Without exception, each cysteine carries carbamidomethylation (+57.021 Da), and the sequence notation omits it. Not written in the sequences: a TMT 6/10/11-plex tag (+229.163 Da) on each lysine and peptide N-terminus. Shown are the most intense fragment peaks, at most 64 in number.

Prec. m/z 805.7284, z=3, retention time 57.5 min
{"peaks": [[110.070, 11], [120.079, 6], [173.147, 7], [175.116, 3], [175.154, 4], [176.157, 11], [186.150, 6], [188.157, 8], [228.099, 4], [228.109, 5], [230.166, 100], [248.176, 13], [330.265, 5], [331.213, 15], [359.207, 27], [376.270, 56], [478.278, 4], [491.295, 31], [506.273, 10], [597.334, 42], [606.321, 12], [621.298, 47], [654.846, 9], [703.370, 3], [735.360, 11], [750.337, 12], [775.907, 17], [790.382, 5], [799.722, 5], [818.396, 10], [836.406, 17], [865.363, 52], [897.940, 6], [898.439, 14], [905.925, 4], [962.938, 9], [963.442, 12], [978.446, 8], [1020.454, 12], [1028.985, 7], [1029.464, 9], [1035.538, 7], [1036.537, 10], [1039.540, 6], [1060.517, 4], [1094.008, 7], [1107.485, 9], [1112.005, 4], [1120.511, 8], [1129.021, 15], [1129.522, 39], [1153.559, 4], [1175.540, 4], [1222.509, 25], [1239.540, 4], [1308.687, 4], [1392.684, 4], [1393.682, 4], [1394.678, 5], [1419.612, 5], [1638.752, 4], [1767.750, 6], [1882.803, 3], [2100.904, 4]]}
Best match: EFDEDLEDKTEN(+0.98)DK
Confidence in the match: 99%
PTMs: deamidation on N12 | Chemical formula: C95[13C]12H166N19[15N]3O40 | Calculated mass: 2414.1945 Da | Precursor error: -12.9 ppm | Explained intensity: 70% | Backbone bonds with an ion: 13 of 13 | From protein: Neuronal-specific septin-3 (Septin3, Q9Z1S5) | Residues: 240-253 | Protein's organism: Mus musculus
Assigned peaks:
* 376.270 = y1
* 491.295 = y2
* 606.321 = y3
* 735.360 = y4
* 836.406 = y5
* 597.334 = y6++
* 1308.687 = y7
* 654.846 = y7++
* 775.907 = y9++
* 897.940 = y11++
* 1028.985 = y13++
* 359.207 = b1
* 506.273 = b2
* 621.298 = b3
* 750.337 = b4
* 865.363 = b5
* 978.446 = b6
* 1107.485 = b7
* 1222.509 = b8
* 790.382 = b9++
* 962.938 = b12++
* 1020.454 = b13++
* 818.396 = y5-H2O
* 331.213 = a1
* 478.278 = a2
* 799.722 = p-H2O+++
* 703.370 = internal EDKT
* 120.079 = imm. F
* 230.166 = tag ion
* 963.442 = b12++ 13C

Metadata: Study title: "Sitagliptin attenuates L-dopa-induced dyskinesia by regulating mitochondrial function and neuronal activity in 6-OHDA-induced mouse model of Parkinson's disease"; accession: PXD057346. Source species: Mus musculus. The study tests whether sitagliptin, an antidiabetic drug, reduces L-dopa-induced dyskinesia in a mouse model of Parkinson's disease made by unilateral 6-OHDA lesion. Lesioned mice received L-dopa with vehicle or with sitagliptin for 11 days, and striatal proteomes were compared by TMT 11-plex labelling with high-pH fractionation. The sample: run type: fraction series; material: striatum; mixed conditions: vehicle + L-dopa and sitagliptin + L-dopa; fraction: fraction 09. The digesting enzyme was trypsin. Which instrument and fragmentation? Orbitrap Exploris 240 and HCD.